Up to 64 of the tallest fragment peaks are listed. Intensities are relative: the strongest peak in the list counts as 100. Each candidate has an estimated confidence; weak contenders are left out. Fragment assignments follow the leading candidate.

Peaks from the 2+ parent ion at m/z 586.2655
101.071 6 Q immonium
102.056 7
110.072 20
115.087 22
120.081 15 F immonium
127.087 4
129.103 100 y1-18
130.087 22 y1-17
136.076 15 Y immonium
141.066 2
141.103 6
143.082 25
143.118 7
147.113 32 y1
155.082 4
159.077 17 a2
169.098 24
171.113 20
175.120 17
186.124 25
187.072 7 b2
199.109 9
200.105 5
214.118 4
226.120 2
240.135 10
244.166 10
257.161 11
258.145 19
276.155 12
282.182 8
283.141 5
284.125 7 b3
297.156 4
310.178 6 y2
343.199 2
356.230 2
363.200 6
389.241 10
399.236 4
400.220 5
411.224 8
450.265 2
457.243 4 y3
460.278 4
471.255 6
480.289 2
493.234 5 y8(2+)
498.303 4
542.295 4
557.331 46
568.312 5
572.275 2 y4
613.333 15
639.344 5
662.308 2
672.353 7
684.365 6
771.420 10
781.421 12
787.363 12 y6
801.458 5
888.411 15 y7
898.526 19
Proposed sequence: DAPTSQDFYK
Reliability: very high
Also possible: none found
PTMs: none | Elemental formula: C52H74N12O19 | Monoisotopic mass: 1170.5193 Da | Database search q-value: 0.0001 | From protein: Myosin-1 (myo-1, Q7SDM3) | Residues the ladder does not order: D1-A2, S5-Q6

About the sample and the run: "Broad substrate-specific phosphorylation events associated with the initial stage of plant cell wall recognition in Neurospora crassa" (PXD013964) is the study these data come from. Species: Neurospora crassa. Recorded for this sample: strain: FGSC 2489; genotype: wild type; medium: Vogel's salts, pre-grown on 2% sucrose; treatment: D-xylose; dose: 2 mM; time: 2 minute. Cleaved with trypsin. MS used: Q Exactive.